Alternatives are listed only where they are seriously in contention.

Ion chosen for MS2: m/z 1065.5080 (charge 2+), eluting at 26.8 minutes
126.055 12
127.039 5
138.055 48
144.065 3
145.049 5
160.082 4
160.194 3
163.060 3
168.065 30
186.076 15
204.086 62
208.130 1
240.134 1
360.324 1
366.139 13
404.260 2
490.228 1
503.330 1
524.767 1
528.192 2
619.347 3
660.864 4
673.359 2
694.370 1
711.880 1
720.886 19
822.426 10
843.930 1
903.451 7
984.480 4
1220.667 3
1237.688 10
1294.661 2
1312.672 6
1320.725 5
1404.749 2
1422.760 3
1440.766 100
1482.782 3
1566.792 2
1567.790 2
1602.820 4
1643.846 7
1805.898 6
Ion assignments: 138.055 -> ox HexNAc fragment; 144.065 -> ox HexNAc fragment; 168.065 -> ox HexNAc-2H2O; 186.076 -> ox HexNAc-H2O; 204.086 -> ox HexNAc; 240.134 -> b3-H2O; 366.139 -> ox HexHexNAc; 404.260 -> y3; 490.228 -> b5-H2O; 503.330 -> y4; 528.192 -> ox Hex2HexNAc; 619.347 -> Y0^2; 720.886 -> Y1^2; 822.426 -> Y2^2; 903.451 -> Y3^2; 984.480 -> Y4^2; 1237.688 -> Y0; 1440.766 -> Y1; 1643.846 -> Y2; 1805.898 -> Y3
Proposed peptide: GSLSYLN[Glycan:HexNAc2Hex3]VTRK (prob. 0.90)
Modified residues: an N-glycan of composition HexNAc2Hex3 on N7 | Error: +0.7 ppm | From protein: Cathepsin D (CTSD, P07339) | Protein's organism: Homo sapiens

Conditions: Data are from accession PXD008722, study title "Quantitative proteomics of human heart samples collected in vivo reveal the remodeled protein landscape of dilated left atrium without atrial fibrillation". Sample source (organism): Homo sapiens. The sample: material: right atrium biopsy; clinical group: mitral valve regurgitation; fraction: 11. The peptides come from proteins digested with trypsin. Tandem mass spectra were obtained on Q Exactive by means of HCD fragmentation.